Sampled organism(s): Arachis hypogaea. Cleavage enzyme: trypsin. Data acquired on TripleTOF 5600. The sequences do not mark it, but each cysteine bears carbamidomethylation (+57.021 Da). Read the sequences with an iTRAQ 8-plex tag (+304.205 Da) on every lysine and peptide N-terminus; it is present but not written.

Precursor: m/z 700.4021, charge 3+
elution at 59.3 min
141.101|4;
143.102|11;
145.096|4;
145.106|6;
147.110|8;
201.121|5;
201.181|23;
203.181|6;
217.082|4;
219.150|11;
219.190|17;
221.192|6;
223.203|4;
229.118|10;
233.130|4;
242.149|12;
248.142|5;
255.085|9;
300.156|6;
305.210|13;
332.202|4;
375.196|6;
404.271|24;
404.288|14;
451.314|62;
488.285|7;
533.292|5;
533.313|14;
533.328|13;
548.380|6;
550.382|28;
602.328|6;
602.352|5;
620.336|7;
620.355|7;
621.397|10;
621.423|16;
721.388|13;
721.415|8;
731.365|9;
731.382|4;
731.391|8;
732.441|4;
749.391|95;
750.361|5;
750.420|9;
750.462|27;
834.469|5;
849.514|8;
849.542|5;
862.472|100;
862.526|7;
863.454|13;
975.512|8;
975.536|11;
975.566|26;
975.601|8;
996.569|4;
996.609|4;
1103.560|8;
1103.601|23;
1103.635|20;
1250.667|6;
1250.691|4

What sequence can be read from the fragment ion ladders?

The precursor appears at m/z 700.4021 with charge 3+; its neutral mass is 2098.184 Da.

y ladder as read from the C-terminus, with water plus a proton (19.018) as the base:
y1 451.314: +432.296 = K(+304.21)
y2 550.382: +99.068 = V
y3 621.423: +71.041 = A
y4 750.462: +129.039 = E
y5 849.542: +99.080 = V
y6 996.609: +147.067 = F
From the last y ion to the intact peptide (MH+): 1102.58 = residues not identified by this step

b series, read from the N-terminus, starting from a proton (1.007):
b1 404.288: +403.281 = V with the terminal +304.21
b2 533.328: +129.040 = E
b3 620.355: +87.027 = S
b4 749.391: +129.036 = E
b5 862.472: +113.081 = L/I
b6 975.566: +113.094 = L/I
b7 1103.635: +128.069 = Q
b8 1250.691: +147.056 = F

The assignment is VESEILQFVEAVK, and calculation gives its mass as 2098.214 Da. Telling L from I takes more than these masses.

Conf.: 0.99
Fragment assignments: 201.121 int VE-CO | 217.082 int ES | 229.118 int VE | 242.149 int LQ | 300.156 int VEA | 305.210 whole tag | 404.288 b1 | 451.314 y1 | 488.285 int LQFV | 533.328 b2 | 550.382 y2 | 602.352 b3-H2O | 620.355 b3 | 621.423 y3 | 731.391 b4-H2O | 749.391 b4 | 750.462 y4 | 849.542 y5 | 862.472 b5 | 975.566 b6 | 996.609 y6 | 1103.635 b7 | 1250.691 b8